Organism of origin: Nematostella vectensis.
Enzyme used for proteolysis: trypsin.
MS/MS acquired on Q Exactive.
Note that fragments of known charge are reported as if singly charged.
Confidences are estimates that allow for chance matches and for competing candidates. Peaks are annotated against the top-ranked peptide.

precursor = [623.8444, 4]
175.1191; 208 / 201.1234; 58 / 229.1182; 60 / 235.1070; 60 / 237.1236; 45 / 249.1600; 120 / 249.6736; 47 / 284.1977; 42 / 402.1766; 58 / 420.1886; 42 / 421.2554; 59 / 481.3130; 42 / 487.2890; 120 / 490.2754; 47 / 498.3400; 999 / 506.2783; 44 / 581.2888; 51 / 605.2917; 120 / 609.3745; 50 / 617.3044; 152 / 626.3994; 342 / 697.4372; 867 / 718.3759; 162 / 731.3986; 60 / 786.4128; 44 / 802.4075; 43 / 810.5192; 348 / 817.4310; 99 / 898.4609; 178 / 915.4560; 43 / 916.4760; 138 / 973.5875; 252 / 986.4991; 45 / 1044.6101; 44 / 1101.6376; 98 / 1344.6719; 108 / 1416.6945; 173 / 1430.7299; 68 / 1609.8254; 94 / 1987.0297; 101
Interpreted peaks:
mz,ion
498.3400,y4
697.4372,y6
810.5192,y7
626.3994,y5
973.5875,y8
175.1191,y1
898.4609,b9-H2O
718.3759,b7
916.4760,b9
487.2890,y8²⁺
1101.6376,y10
1430.7299,b15-H2O
235.1070,int AY
609.3745,y5-NH3
249.6736,y4²⁺
1044.6101,y9
284.1977,b3
481.3130,y4-NH3
Peptide call: IGIAYEAPTLASGFGAYLAQPLLR
Est. probability: 90%
Other candidates: n/a
PTMs: none
Elemental formula: C117H182N28O32
Calculated monoisotopic mass: 2491.3475 Da
From protein: Proteasome subunit beta (NEMVEDRAFT_v1g167347, A7S7D6)
Location: 171-194